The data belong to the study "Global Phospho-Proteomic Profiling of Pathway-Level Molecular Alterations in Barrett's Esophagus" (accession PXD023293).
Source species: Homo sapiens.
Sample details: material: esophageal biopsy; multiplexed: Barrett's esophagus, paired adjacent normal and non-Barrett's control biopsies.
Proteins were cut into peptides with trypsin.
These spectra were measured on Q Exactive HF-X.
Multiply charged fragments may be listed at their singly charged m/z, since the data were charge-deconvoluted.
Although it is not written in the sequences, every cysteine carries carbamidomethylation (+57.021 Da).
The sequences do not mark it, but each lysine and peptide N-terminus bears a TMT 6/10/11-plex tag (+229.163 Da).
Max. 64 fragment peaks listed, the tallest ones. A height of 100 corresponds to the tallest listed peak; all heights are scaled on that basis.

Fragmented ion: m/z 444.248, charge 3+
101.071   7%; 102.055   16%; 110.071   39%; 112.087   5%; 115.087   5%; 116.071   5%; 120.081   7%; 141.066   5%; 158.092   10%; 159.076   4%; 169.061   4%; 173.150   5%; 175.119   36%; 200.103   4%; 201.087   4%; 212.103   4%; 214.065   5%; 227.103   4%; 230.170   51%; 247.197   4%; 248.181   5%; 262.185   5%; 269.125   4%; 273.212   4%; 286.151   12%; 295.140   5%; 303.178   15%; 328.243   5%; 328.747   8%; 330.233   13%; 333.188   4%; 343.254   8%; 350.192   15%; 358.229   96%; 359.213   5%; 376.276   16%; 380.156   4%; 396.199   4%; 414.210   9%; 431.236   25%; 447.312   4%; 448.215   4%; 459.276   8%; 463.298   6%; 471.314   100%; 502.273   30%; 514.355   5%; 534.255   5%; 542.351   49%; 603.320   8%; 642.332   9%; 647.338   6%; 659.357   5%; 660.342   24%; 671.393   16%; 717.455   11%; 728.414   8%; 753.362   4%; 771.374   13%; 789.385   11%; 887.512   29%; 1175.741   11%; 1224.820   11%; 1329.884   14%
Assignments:
101.07  imm. Q
102.06  imm. E
112.09  imm. R-NH3
141.07  int. GT-H2O
158.09  y1-NH3
159.08  int. GT
175.12  y1
200.10  int. AQ
201.09  int. AE
230.17  cleaved tag
286.15  y2-NH3
303.18  y2
330.23  a1
358.23  b1
414.21  y3-NH3
431.24  y3
471.31  b2
502.27  y4
514.36  a3
542.35  b3
603.32  y5
642.33  y6-H2O
660.34  y6
671.39  b4
728.41  b5
771.37  y7-H2O
789.39  y7
Peptide call: QLAEGTAQQR (99%)
Modifications: only the fixed ones; Formula: C52[13C]4H96N17[15N]O19; Explained intensity: 67%; Bond coverage: 9 of 9; Source protein: Plectin (PLEC, Q15149); Position in protein: 1836-1845; Organism: Homo sapiens; Measured neutral mass: 1329.722 Da; Stretches of unproven order: none